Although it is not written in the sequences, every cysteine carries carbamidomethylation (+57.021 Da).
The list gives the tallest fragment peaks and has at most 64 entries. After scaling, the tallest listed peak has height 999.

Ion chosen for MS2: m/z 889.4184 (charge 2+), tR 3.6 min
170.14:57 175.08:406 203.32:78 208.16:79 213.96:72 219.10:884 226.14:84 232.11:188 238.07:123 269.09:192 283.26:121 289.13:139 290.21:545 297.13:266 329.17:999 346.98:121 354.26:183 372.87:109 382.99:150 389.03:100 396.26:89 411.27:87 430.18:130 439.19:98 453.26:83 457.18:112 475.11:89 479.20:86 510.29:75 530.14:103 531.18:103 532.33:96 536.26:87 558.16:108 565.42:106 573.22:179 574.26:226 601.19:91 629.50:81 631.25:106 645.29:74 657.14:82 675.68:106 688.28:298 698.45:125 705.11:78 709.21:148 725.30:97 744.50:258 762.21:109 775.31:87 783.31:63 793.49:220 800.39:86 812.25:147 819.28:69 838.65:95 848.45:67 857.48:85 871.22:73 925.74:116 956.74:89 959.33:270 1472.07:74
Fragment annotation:
* 175.08 = y1 +R
* 232.11 = y2 +G
* 329.17 = y3 +P
* 688.28 = y6 +ACK
* 775.31 = y7 +S
* 959.33 = y9 +PS
* 219.10 = b2 +M[Oxidation]A
* 290.21 = b3 +A
* 475.11 = b6 +AGG
* 762.21 = b9 +TVS
* 819.28 = b10 +G
* 725.30 = b16 2+
* 213.96 = y2-H2O
* 439.19 = y4-H2O
* 558.16 = b7-H2O
* 457.18 = b6-H2O or y4
ID: M[Oxidation]AAAGGTVSGPSSACKPGR, 99%
Mods: oxidation on M1
Formula: C70H120N24O26S2
Precursor mass error: -1.4 ppm
Intensity explained: 45%
Cleavages seen: 10 of 18
Precursor neutral mass: 1776.822 Da
Order not fixed by the main ion series: M1-A2, A4-G6, T7-S9, P11-S12, A14-K16

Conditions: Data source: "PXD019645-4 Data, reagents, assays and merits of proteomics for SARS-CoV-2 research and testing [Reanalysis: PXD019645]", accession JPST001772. Spectral libraries for DIA and PRM assays of viral proteins were also generated. The proteins had been digested by trypsin. Mass spectrometer used: Orbitrap Fusion Lumos. The fragment scans are low resolution (about ±0.5 m/z).